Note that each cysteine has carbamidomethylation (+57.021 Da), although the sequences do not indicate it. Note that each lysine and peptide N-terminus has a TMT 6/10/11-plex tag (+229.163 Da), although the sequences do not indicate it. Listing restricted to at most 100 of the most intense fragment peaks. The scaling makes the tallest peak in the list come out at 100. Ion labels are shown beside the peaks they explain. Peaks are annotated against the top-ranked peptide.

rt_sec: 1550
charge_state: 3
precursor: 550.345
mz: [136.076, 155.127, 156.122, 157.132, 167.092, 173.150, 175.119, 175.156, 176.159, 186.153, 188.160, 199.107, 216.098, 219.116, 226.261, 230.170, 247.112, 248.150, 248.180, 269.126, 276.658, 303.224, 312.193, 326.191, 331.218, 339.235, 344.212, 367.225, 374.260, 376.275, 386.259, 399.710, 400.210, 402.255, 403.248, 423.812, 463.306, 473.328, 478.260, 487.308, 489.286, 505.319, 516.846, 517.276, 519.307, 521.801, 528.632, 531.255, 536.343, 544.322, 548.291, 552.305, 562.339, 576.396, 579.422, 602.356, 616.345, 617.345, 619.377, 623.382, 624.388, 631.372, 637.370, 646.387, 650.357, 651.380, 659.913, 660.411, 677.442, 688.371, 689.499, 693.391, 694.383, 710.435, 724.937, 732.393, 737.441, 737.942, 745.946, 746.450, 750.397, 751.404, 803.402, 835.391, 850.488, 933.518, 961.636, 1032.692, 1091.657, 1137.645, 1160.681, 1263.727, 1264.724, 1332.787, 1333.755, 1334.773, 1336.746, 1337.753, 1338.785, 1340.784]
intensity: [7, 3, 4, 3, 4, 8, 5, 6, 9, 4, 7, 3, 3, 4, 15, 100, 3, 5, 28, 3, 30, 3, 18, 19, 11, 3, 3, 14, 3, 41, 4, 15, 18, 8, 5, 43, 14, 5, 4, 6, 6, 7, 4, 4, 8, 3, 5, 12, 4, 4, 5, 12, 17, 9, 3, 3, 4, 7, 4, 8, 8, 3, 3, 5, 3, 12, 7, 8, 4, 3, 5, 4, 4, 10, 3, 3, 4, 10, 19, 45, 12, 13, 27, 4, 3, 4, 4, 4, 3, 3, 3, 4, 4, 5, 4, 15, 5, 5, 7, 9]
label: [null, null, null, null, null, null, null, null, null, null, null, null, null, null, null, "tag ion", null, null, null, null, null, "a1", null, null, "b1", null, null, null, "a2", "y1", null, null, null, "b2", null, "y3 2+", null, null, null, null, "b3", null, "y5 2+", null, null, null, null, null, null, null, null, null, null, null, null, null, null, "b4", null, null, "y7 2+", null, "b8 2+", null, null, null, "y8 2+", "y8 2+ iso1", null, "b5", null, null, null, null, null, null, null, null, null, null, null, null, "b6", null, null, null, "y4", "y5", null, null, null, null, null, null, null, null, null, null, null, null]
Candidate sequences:
1. TASQADIKK, 99%
Formula: C64[13C]12H132N15[15N]3O21
Cleavages seen: 7 of 8
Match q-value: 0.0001
Protein match: DnaJ homolog subfamily C member 16 (DNAJC16, Q9Y2G8)
Organism: Homo sapiens
Neutral mass: 1648.013 Da
Stretches of unproven order: I7-K8

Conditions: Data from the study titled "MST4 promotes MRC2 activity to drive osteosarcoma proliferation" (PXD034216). Origin (species): Homo sapiens. Conditions of this sample: strain: SaOS-2; material: osteosarcoma cells; tmt mix: MST4 overexpression and empty vector control, three replicates each. Proteins were subjected to digestion with trypsin. Acquired on Orbitrap Fusion with HCD.